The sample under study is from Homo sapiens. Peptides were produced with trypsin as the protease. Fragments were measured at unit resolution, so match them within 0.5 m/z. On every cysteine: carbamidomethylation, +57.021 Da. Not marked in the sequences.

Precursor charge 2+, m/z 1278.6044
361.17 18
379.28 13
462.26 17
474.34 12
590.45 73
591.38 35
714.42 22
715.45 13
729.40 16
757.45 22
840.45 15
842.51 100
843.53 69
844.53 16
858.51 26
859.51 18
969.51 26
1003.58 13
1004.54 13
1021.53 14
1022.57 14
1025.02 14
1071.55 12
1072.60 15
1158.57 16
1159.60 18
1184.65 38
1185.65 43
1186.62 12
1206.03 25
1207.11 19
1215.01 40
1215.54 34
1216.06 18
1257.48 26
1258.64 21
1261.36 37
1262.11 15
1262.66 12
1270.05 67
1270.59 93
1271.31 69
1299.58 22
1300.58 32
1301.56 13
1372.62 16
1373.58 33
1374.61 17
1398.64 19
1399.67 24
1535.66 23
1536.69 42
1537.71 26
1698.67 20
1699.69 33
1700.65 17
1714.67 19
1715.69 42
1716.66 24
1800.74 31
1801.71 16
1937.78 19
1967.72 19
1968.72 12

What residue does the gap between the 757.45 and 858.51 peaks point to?
Spacing 101.06 -> threonine (T), residue mass 101.05.

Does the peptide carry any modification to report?
No, there is none to report.

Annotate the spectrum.
* 590.45 = y4
* 842.51 = y6
* 1071.55 = y8
* 1184.65 = y9
* 1299.58 = y10
* 1398.64 = y11
* 1535.66 = y12
* 379.28 = b4
* 757.45 = b7
* 858.51 = b8
* 1021.53 = b9
* 1158.57 = b10
* 1372.62 = b12
* 361.17 = b4-H2O
* 474.34 = b5-H2O
* 840.45 = b8-H2O
* 1003.58 = b9-H2O
* 1004.54 = b9-NH3
* 729.40 = a7
* 1270.05 = p-H2O 2+
* 1270.59 = p-NH3 2+
* 591.38 = y4 13C
* 843.53 = y6 13C
* 859.51 = b8 13C

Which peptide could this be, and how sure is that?
GSFSIQHTYHVDINDHDWTRK, secure, 99%

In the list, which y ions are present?
y4, y6, y8, y9, y10, y11 and y12.

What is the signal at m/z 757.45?
It is b7 at m/z 757.45: the first 7 residues (GSFSIQH), charge 1+.

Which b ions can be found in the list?
b4, b7, b8, b9, b10 and b12.

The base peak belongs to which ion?
That's y6 at m/z 842.51, in other words the last 6 residues (HDWTRK), charge 1+.